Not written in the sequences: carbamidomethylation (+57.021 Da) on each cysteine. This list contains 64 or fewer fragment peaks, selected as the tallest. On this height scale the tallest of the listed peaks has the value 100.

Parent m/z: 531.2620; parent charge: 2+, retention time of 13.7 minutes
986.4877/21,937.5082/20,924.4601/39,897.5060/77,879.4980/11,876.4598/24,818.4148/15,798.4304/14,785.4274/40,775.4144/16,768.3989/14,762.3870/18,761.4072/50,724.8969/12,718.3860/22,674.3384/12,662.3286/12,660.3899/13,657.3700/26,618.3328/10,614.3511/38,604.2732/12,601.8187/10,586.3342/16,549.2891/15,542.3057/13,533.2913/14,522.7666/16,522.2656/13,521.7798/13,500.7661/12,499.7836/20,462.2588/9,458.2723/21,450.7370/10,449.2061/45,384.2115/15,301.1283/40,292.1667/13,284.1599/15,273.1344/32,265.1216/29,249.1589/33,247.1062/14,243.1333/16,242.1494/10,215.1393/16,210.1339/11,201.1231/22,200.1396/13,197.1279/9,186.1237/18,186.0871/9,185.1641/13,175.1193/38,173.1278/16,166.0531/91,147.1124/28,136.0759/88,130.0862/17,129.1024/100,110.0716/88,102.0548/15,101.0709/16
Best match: HYVEMVQR - confident
PTMs: none
Precursor error: -2.8 ppm
Intensity explained: 31%
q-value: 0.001
Observed mass: 1060.509 Da
Stretches of unproven order: M5-Q7
Peak assignments:
  101.0709 Imm-Q
  102.0548 Imm-E
  110.0716 Imm-H
  136.0759 Imm-Y
  175.1193 y1
  265.1216 b4^2
  273.1344 a2
  301.1283 b2
  522.2656 precursor-18^2
  522.7666 precursor-18^2 13C
  533.2913 y4
  662.3286 y5
  761.4072 y6
  924.4601 y7

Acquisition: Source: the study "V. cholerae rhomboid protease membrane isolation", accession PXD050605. Organism of origin: Vibrio cholerae O1 biovar El Tor str. N16961. Sample conditions: strain: N16961; material: membrane fraction; fraction: gel band 10. The proteins had been digested by trypsin. The peptides were measured on Orbitrap Fusion Lumos.